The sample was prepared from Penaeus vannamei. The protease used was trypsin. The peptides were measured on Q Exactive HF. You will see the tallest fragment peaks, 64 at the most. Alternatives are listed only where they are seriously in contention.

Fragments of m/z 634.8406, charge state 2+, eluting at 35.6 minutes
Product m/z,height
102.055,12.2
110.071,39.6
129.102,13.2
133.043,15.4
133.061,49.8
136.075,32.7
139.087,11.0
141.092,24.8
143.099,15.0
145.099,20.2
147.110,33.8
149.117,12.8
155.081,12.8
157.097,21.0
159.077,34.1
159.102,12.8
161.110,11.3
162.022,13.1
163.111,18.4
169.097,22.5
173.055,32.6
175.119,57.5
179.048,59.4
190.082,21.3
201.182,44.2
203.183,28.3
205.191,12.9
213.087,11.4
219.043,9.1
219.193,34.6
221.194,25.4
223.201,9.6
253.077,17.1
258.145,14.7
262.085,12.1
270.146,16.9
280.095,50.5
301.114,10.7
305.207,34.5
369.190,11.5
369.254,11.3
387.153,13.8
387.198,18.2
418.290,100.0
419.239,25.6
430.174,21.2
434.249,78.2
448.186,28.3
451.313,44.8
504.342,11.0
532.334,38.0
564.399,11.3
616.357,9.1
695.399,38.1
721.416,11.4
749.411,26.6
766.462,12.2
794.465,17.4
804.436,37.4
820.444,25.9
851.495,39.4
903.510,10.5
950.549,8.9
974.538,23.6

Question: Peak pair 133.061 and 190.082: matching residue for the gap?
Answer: A residue mass of 57.021, that of glycine (G), matches the observed gap of 57.021.

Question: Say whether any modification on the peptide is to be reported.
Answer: Yes, as follows: an iTRAQ 8-plex tag on the N-terminus.

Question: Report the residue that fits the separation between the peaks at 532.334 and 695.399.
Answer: The match is tyrosine (Y): gap 163.065, residue mass 163.063.

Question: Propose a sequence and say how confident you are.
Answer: {"[+304.2054]-NIYVGVEGN": "very strong"}

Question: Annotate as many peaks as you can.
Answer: imm. E = 102.055, y(1) = 133.061, imm. Y = 136.075, y(2)-NH3 = 173.055, y(2) = 190.082, y(3)-H2O = 301.114, a(2) = 504.342, b(2) = 532.334, b(3) = 695.399, b(4) = 794.465, b(5) = 851.495, b(6) = 950.549

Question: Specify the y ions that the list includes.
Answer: y1 and y2.

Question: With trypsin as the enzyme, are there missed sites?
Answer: Zero missed sites.

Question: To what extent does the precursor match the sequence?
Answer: Expected m/z 634.8430; deviation -3.8 ppm.